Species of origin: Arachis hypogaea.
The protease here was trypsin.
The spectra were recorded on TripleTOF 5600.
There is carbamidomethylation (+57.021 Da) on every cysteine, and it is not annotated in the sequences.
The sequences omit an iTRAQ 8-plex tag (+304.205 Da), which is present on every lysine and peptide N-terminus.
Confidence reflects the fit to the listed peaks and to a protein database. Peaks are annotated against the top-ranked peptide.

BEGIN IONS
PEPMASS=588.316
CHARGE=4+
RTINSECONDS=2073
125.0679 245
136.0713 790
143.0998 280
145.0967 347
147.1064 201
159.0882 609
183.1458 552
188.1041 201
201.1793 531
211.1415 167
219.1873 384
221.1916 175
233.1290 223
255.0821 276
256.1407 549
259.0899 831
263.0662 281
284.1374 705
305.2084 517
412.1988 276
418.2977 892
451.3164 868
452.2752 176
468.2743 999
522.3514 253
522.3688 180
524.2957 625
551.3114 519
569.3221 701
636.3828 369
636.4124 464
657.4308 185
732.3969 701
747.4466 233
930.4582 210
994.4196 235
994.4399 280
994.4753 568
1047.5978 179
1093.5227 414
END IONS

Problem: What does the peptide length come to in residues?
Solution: The peptide has 14 residues.

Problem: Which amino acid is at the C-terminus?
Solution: That is lysine (K).

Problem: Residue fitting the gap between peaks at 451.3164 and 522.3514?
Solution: A gap of 71.0350 fits alanine (A), residue mass 71.0371.

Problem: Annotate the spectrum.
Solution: 451.32 = y1, 522.35 = y2, 1047.60 = y6, 524.30 = y6^2+, 468.27 = b1, 569.32 = b2, 732.40 = b3, 994.44 = b5, 1093.52 = b6, 551.31 = b2-H2O, 412.20 = int. PWQ

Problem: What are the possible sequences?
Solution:
1. YTYM(+15.99)DVPIPWQNAK (confidence 99%)